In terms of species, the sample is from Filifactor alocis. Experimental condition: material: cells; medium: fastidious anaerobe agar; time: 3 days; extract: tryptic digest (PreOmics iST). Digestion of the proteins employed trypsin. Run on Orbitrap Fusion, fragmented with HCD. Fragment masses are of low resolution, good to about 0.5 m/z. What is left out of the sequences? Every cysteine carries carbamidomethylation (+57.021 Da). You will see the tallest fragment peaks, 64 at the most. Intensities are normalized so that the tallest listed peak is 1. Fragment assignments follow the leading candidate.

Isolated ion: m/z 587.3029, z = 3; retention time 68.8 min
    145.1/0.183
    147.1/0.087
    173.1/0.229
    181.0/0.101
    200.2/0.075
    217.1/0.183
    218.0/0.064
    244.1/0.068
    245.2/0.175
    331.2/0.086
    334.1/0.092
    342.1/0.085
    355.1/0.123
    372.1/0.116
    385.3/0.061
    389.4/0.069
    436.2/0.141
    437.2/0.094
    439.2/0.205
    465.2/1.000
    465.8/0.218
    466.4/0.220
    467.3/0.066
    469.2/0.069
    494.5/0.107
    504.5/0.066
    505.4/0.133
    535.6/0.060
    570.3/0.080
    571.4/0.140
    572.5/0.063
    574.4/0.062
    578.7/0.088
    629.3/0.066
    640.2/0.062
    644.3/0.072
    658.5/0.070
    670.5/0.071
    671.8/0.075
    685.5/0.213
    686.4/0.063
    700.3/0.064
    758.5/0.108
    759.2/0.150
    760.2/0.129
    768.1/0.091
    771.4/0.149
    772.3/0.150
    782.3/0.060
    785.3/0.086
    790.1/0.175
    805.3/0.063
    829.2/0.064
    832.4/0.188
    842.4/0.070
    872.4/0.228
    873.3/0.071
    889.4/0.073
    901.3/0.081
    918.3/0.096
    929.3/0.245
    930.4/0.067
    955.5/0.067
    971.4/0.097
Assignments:
145.1  a(2)
147.1  y(1)
173.1  b(2)
355.1  y(3)-NH3
372.1  y(3)
571.4  y(5)
572.5  y(5) isotope
658.5  b(7)
670.5  y(6)
759.2  b(15)^2
771.4  y(7)
805.3  b(8)
842.4  y(8)
918.3  b(9)
955.5  y(9)
Rank 1: TAVEAGEM(+15.99)LATVAQQPK, 0.99
PTMs: oxidation on M8
Formula: C74H126N20O27S
Precursor mass error: +2.7 ppm
Share of listed intensity explained: 21%
Backbone bonds with an ion: 10 of 16
From protein: Sugar-binding domain protein (HMPREF0389_00295, D6GRT9)
Protein positions: 257-273
Taxon: Filifactor alocis
Stretches of unproven order: T1-A2, V3-E7, A13-Q14